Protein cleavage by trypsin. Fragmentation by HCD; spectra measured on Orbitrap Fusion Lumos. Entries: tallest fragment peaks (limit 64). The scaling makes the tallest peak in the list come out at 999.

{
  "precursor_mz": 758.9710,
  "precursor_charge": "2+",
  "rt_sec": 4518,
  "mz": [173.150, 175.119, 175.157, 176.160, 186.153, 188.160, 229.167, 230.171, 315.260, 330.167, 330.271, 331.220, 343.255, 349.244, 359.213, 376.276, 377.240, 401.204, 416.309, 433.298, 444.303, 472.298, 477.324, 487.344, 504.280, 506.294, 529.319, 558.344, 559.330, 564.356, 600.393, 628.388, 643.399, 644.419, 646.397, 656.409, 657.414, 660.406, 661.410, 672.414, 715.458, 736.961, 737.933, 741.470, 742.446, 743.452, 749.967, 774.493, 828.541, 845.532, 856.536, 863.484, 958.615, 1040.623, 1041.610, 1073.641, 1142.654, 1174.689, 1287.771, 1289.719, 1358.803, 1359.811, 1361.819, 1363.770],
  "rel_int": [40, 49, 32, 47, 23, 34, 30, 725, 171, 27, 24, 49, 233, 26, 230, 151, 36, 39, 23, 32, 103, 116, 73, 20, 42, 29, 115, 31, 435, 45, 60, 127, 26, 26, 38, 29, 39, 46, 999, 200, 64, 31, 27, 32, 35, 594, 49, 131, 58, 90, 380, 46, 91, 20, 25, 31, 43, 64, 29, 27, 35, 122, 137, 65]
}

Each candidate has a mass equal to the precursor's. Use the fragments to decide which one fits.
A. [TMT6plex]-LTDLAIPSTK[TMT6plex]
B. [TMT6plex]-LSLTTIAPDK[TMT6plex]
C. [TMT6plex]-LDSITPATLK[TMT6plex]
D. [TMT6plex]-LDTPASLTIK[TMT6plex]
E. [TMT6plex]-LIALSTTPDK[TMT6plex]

A, sequence [TMT6plex]-LTDLAIPSTK[TMT6plex]. Totals of matched b and y ions: 16 for A, 4 for B, 3 for C, 5 for D and 4 for E.

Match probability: 0.99
Annotation: 376.28 [y1], 477.32 [y2], 564.36 [y3], 661.41 [y4], 774.49 [y5], 845.53 [y6], 958.62 [y7], 1073.64 [y8], 1174.69 [y9], 343.26 [b1], 444.30 [b2], 559.33 [b3], 672.41 [b4], 743.45 [b5], 856.54 [b6], 1040.62 [b8], 643.40 [y4-18], 315.26 [a1], 416.31 [a2], 644.42 [a4], 715.46 [a5], 828.54 [a6], 749.97 [precursor-18^2], 330.17 [int. TDL], 401.20 [int. TDLA], 230.17 [cleaved tag]
Apparently also in the isolation window: [TMT6plex]-FTGSLQPGITLR, 2+, precursor 759.94. Ions: 175.12 [y1], 656.41 [y6], 863.48 [b6], 1041.61 [y10], 1142.65 [y11]